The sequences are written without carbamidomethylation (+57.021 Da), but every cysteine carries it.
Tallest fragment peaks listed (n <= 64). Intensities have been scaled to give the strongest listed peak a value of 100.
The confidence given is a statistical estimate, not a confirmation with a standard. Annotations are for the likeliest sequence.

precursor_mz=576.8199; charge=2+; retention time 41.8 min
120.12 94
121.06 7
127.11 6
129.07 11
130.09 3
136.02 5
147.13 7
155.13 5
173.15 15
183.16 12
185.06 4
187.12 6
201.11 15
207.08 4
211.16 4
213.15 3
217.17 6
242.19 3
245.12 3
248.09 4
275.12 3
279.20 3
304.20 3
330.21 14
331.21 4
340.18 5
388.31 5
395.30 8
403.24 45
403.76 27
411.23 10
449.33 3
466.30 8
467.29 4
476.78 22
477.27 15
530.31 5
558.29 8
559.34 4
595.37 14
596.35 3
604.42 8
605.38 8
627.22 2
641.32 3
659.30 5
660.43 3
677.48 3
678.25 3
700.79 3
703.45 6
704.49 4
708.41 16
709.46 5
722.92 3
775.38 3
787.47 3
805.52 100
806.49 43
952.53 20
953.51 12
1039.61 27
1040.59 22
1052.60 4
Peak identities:
ion	m/z
y1	147.13
y2	248.09
y3	395.30
y4	466.30
y5	595.37
y6	708.41
y7	805.52
y7^2	403.24
y8	952.53
y8^2	476.78
y9	1039.61
b2	201.11
b5	558.29
y1-18	129.07
y4-17	449.33
y7-18	787.47
b2-18	183.16
b3-18	330.21
a2	173.15
a5	530.31
imm(F)	120.12
b5+i	559.34
y5+i	596.35
y6+i	709.46
y7+i	806.49
y8+i	953.51
y9+i	1040.59
Suggested sequence: ISFPLEAFTK
How sure: very high
Also possible: none
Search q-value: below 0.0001
From protein: PEFG-CTERM sorting domain-containing protein (Nmar_1684, A9A2Q3)
Position in protein: 316-325
Organism: Nitrosopumilus maritimus
Order taken from the database: none

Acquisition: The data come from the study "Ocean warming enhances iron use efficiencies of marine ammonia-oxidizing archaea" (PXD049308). Sample species: Nitrosopumilus maritimus SCM1. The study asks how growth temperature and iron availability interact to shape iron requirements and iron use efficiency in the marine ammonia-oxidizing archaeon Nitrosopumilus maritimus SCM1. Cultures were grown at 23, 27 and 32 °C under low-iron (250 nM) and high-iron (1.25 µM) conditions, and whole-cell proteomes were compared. Digestion protease: trypsin. Instrument: Orbitrap Fusion. Low-resolution MS/MS; allow 0.5 m/z on fragment masses.